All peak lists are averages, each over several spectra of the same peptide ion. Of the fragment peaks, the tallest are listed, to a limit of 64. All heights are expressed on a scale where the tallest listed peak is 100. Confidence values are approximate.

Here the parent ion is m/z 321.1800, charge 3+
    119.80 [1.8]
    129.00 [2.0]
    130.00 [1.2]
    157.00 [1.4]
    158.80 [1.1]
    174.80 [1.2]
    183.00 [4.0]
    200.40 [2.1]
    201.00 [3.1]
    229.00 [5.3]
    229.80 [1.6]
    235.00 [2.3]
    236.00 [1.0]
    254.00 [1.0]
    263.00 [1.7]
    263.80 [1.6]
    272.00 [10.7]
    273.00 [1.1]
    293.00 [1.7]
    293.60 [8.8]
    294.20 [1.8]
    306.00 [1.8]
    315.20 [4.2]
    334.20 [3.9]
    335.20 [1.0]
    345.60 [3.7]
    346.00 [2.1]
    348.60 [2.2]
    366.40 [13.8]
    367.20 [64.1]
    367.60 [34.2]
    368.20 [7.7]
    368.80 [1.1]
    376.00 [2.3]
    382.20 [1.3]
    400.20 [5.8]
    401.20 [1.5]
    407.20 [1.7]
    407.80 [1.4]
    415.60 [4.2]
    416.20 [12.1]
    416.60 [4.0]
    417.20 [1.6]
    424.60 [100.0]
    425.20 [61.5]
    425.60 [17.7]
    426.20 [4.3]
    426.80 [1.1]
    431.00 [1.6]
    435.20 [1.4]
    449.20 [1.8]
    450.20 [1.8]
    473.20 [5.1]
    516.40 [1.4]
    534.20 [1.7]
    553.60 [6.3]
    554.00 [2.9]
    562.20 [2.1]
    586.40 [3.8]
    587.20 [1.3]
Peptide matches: {"LDFWKPR": "very strong"}
Modified residues: none
Formula: C47H68N12O10
Calculated monoisotopic mass: 960.5181 Da
Intensity explained: 49%
Cleavages seen: 5 of 6
Interpreted peaks: 272.00: y2 +PR; 400.20: y3 +K; 586.40: y4 +W; 293.60: y4^2+; 367.20: y5^2+ +F; 424.60: y6^2+ +D; 229.00: b2 +LD; 376.00: b3 +F; 562.20: b4 +W; 345.60: b5^2+ +K; 416.20: y6-NH3^2+ or y6-H2O^2+; 401.20: y3 isotope

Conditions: The sample was taken from Danio rerio. Which fragmentation method? CID. Expect fragment mass errors of up to 0.5 m/z.